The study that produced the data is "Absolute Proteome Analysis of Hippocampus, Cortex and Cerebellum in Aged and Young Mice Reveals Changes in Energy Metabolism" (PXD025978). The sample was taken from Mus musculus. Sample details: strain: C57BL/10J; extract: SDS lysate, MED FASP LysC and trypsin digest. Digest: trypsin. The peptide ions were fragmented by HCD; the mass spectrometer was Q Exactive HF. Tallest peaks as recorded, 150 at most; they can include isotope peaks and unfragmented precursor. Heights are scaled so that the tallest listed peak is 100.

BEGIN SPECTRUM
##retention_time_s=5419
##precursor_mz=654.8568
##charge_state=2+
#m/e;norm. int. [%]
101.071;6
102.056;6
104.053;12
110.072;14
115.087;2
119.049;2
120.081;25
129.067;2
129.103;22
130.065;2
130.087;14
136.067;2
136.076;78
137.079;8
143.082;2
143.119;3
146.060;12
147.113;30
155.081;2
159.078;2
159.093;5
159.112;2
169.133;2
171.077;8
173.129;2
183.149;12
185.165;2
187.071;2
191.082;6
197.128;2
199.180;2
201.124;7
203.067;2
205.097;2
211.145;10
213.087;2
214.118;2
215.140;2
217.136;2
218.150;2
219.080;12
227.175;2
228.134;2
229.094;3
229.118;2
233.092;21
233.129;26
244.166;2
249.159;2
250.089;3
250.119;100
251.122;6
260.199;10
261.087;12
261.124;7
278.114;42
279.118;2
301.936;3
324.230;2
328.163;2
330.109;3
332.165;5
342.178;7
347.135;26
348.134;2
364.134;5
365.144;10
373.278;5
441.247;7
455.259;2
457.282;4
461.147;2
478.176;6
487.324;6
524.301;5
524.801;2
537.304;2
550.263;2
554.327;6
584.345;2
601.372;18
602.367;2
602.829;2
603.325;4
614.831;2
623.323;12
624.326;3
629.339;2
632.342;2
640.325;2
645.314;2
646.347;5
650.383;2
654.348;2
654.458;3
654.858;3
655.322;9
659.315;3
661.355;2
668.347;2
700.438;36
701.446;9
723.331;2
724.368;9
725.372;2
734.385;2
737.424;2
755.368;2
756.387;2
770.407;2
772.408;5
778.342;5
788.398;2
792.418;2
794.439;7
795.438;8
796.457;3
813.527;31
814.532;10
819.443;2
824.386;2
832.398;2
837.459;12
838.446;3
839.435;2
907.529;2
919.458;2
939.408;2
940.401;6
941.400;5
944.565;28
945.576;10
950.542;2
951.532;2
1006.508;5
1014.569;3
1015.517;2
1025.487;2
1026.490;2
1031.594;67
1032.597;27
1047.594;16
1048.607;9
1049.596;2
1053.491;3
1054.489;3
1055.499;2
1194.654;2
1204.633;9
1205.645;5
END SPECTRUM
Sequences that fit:
1) NYSMIVNNLLK, very strong, 99%
Modifications: none | Elemental formula: C58H97N15O17S | Precursor mass error: +6.3 ppm | Explained intensity: 60% | Backbone bonds with an ion: 10 of 10 | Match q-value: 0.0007 | Species: Mus musculus | Observed mass: 1307.699 Da | Order not shown by the fragments: none
Peak assignments: imm(M) at 104.053, y1-18 at 129.103, y1-17 at 130.087, imm(Y) at 136.076, imm(Y)+i at 137.079, y1 at 147.113, int(LL-28) at 199.180, int(VN) at 214.118, int(SM) at 219.080, int(LL) at 227.175, int(NL) at 228.134, int(NN) at 229.094, a2 at 250.119, a2+i at 251.122, y2 at 260.199, b2-17 at 261.087, b2 at 278.114, b2+i at 279.118, int(VNN) at 328.163, int(SMI) at 332.165, int(NNL) at 342.178, b3-18 at 347.135, b3-18+i at 348.134, b3 at 365.144, y3 at 373.278, int(IVNN) at 441.247, int(NNLL) at 455.259, b4-18 at 478.176, y4 at 487.324, y5-17 at 584.345, y5 at 601.372, parent-17(2+) at 646.347, parent(2+) at 654.858, y6 at 700.438, y6+i at 701.446, y7 at 813.527, y7+i at 814.532, y8 at 944.565, y8+i at 945.576, y9-17 at 1014.569, y9 at 1031.594, y9+i at 1032.597, y10 at 1194.654